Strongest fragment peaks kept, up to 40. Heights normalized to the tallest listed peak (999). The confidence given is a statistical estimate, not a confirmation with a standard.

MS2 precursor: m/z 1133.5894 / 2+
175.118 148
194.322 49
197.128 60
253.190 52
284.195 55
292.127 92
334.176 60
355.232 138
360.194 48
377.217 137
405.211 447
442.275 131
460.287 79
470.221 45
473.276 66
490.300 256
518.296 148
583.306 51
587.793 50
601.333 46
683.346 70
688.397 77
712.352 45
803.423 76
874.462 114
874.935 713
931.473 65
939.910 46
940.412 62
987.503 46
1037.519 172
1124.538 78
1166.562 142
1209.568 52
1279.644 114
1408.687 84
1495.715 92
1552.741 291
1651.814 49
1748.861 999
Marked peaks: no ion series assigned
Possible sequences: unidentified

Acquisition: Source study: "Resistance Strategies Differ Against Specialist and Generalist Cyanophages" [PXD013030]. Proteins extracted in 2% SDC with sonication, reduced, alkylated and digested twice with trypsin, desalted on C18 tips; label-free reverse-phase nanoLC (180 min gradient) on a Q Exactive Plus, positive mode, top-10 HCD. Recorded for this sample: organism: Synechococcus; treatment: cyanophage infection. Enzyme: trypsin. Peptides were fragmented with HCD.